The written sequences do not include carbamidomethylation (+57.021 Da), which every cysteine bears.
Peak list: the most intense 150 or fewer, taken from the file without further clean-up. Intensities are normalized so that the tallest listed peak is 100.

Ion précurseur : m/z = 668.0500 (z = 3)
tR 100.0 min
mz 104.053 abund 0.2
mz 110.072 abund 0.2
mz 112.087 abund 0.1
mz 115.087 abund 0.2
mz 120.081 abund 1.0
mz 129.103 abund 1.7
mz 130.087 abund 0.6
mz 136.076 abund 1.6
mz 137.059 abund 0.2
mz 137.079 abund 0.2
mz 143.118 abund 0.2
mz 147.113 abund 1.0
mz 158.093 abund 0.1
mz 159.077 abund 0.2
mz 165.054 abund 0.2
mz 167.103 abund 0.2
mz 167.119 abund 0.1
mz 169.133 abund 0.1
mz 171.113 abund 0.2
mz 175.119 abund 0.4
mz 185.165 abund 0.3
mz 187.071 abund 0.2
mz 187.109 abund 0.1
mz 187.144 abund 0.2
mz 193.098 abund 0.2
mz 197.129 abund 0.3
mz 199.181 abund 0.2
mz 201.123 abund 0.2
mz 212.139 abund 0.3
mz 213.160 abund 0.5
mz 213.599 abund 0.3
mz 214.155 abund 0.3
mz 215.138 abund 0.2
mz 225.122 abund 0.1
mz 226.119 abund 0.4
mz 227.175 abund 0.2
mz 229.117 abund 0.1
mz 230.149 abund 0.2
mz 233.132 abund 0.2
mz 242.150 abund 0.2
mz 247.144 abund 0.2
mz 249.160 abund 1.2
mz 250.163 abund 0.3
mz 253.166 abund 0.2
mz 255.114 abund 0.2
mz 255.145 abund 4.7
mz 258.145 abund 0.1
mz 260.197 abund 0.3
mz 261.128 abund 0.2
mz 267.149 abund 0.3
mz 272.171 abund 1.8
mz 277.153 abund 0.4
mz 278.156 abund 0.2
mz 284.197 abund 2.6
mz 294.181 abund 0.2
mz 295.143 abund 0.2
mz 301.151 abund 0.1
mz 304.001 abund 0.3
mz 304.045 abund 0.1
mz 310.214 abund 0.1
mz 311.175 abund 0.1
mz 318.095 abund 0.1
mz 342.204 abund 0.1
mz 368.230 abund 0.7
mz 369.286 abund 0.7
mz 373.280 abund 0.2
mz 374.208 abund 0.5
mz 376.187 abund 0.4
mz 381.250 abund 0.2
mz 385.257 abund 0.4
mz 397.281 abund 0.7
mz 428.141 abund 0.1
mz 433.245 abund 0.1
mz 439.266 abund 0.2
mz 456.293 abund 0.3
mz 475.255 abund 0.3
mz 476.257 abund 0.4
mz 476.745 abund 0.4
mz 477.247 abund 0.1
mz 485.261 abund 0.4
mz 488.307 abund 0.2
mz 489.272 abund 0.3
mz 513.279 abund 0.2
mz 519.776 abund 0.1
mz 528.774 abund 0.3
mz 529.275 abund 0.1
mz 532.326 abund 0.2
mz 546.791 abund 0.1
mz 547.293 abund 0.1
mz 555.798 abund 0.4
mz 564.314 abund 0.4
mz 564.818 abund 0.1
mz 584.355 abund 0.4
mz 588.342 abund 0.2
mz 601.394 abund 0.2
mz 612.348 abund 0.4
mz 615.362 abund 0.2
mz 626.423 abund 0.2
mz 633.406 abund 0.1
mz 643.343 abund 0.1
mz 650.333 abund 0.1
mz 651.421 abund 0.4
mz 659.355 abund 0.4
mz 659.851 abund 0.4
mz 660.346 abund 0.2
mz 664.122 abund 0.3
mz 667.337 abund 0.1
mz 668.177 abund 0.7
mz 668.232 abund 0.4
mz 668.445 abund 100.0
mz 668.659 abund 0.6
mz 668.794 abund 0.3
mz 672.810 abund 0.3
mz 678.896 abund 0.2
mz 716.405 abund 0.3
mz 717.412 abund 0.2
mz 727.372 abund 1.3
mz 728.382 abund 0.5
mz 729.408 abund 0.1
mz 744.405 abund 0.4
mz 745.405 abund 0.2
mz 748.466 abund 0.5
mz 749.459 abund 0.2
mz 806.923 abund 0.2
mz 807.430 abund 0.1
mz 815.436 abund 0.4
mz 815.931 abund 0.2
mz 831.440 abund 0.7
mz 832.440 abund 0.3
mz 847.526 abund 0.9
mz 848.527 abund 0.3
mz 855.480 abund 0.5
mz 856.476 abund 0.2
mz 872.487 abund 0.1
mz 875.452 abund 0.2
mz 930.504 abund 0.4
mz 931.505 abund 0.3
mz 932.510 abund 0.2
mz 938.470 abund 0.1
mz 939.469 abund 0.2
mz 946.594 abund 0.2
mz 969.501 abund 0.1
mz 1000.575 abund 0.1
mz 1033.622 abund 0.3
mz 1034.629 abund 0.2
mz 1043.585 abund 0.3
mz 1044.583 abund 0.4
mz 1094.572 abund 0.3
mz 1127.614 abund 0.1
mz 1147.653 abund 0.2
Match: IRENVDKNSVVFLDLIK
Estimated confidence: confident
Modifications: none; Elemental formula: C90H152N24O27; Precursor mass error: +1.1 ppm; Share of listed intensity explained: 10%; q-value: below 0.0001; Protein match: Uncharacterized protein (HCBAA847_1090, A0AAI8MIX3); Organism: Helicobacter cinaedi; Precursor neutral mass: 2001.128 Da; Stretches of unproven order: I1-N4
Marked peaks: 112.087 R-NH3 immonium, 120.081 F immonium, 129.103 y1-H2O, 130.087 y1-NH3, 147.113 y1, 187.144 y3++, 253.166 b2-NH3, 260.197 y2, 301.151 NSV internal, 342.204 LDL internal, 373.280 y3, 376.187 FLD internal, 433.245 SVVF internal, 475.255 VFLD internal, 476.257 b8-H2O++, 476.745 b8-NH3++, 477.247 b8-NH3++ iso1, 485.261 b8++, 488.307 y4, 489.272 FLDL internal, 513.279 b4, 519.776 b9-H2O++, 528.774 b9++, 529.275 b9++ iso1, 584.355 y5-NH3, 601.394 y5, 612.348 b5, 727.372 b6, 728.382 b6 iso1, 748.466 y6, 806.923 b14-NH3++, 807.430 b14-NH3++ iso1, 815.436 b14++, 815.931 b14++ iso1, 847.526 y7, 848.527 y7 iso1, 855.480 b7, 856.476 b7 iso1, 946.594 y8, 969.501 b8, 1033.622 y9, 1034.629 y9 iso1, 1147.653 y10

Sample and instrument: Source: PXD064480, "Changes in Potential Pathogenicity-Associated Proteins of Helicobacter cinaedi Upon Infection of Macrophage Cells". The sample material stems from Helicobacter cinaedi CCUG 18818 = ATCC BAA-847. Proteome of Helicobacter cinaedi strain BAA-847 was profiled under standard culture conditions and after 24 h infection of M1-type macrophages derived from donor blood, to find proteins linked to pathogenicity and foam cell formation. Sample details: strain: ATCC BAA-847. The peptides come from proteins digested with trypsin. The peptides were measured on Q Exactive HF.